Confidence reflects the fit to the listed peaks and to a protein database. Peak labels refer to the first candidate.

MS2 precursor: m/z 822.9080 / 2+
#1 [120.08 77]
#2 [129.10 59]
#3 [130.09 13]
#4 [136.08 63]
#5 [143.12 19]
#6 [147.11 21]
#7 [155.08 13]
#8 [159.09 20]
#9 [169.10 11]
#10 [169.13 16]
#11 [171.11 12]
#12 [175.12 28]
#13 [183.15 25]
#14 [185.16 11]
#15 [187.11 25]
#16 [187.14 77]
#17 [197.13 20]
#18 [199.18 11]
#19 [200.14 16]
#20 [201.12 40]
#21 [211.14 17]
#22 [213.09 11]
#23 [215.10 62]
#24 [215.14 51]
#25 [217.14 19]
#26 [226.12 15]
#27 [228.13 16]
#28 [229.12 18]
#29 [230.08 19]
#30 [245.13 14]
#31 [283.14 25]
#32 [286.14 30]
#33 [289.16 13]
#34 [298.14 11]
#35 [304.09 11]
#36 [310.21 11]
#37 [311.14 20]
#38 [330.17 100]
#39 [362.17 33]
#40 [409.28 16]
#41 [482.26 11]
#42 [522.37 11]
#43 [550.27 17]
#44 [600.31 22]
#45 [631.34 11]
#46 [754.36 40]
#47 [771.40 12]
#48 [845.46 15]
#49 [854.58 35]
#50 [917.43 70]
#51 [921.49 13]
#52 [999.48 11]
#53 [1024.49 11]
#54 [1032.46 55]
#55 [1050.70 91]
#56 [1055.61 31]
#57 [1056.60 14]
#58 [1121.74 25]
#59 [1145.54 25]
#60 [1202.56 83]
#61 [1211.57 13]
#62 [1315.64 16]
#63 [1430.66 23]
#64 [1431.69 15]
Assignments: 175.12 y1 +R; 289.16 y2 +N; 550.27 y4 +FN; 754.36 y6 +GF; 917.43 y7 +Y; 1032.46 y8 +D; 1145.54 y9 +L; 1202.56 y10 +G; 1315.64 y11 +I; 1430.66 y12 +D; 215.14 b2 +TL; 330.17 b3 +D; 197.13 b2-H2O; 482.26 b5-H2O; 187.14 a2; 143.12 IG-CO internal; 171.11 IG internal; 201.12 LD-CO internal; 229.12 LD internal; 286.14 DIG internal; 120.08 Imm-F; 136.08 Imm-Y
Potential peptides:
1) TLDIGLDYGFFNNR (very high, 99%)
Modifications: none; Molecular formula: C75H109N19O23; Calculated mass: 1643.7944 Da; Mass error: +4.3 ppm; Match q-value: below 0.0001; Measured neutral mass: 1643.801 Da; Stretches of unproven order: T1-L2, G9-F10, F11-N12

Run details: The sample under study is from Maribacter sp. MAR_2009_72. Sample details: strain: MAR_2009_72 (DSM 29384); material: cells; medium: HaHa_100V with 0.3 g/L casamino acids; treatment: galactose; dose: 2 g/L; time: harvest at OD600 0.25. Proteolysis: trypsin. Instrument = Q Exactive HF; fragmentation = HCD.